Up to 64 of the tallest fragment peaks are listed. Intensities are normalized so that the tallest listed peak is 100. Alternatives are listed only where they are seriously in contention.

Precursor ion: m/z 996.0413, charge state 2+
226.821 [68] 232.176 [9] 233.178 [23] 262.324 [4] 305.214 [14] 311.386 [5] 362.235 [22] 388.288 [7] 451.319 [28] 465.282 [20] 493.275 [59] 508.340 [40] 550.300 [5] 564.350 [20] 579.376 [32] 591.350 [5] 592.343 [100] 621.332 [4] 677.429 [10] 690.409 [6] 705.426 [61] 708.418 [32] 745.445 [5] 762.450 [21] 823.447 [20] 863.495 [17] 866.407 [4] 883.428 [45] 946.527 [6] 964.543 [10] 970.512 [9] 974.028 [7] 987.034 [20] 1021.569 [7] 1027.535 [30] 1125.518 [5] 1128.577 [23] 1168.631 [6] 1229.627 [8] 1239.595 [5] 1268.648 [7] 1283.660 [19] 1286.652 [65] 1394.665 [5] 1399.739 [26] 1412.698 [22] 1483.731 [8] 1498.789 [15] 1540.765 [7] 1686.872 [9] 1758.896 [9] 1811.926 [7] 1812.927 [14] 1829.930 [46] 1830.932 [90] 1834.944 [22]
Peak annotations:
451.319	y1
508.340	y2
579.376	y3
708.418	y4
823.447	y5
970.512	y6
1027.535	y7
1128.577	y8
1229.627	y9
1286.652	y10
1399.739	y11
362.235	b1
493.275	b2
592.343	b3
705.426	b4
762.450	b5
863.495	b6
964.543	b7
1021.569	b8
1168.631	b9
1283.660	b10
1412.698	b11
1483.731	b12
1540.765	b13
690.409	y4-H2O
1268.648	y10-H2O
946.527	b7-H2O
465.282	a2
564.350	a3
677.429	a4
987.034	parent-H2O++
305.214	cleaved tag
Match: [TMTpro]-GMVIGTTGFDEAGK[TMTpro], almost certain
Modified residues: a TMTpro tag on the N-terminus and a TMTpro tag on K14; Mass error: -0.5 ppm; Intensity explained: 65%; Bond coverage: 13 of 13; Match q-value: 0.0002; Neutral mass: 1990.068 Da; Order not shown by the fragments: none

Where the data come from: The digestion used trypsin. Measured on Orbitrap Fusion Lumos.